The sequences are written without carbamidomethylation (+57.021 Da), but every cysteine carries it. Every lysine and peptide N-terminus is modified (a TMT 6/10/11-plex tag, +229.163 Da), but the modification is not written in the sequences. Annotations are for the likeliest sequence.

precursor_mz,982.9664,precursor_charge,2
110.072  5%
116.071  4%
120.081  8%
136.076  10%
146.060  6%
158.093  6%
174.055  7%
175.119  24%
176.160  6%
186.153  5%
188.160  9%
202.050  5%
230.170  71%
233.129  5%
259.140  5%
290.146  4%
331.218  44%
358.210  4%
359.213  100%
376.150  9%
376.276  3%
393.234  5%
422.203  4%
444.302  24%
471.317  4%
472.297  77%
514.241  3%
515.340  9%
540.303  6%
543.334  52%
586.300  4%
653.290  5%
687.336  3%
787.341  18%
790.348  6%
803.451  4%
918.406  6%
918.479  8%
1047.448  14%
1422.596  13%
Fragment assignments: 120.081 = Imm-F, 136.076 = Imm-Y, 158.093 = y(1)-NH3, 175.119 = y(1), 230.170 = tag ion, 259.140 = y(2)-NH3, 331.218 = a(1), 359.213 = b(1), 376.150 = internal PYD, 422.203 = y(3)-NH3, 444.302 = a(2), 472.297 = b(2), 515.340 = a(3), 543.334 = b(3), 586.300 = y(4), 787.341 = y(5)-NH3, 803.451 = b(5), 918.406 = y(6), 918.479 = b(6), 1047.448 = y(7), 1422.596 = y(10)
Proposed sequence: ELAPYDENW[Dioxidation]FYTR, 90%
Mods: dioxidation on W9; Elemental formula: C88[13C]4H126N19[15N]O28; Monoisotopic mass: 1963.9155 Da; Bonds covered: 8 of 12; Protein: Small ribosomal subunit protein eS19 (Rps19, Q9CZX8); Organism: Mus musculus; Precursor neutral mass: 1963.918 Da; Order not fixed by the main ion series: P4-Y5, N8-W9, F10-T12

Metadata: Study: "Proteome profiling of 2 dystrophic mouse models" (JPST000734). The specimen is from Mus musculus. Proteolysis: trypsin. Run on Q Exactive, fragmented with HCD.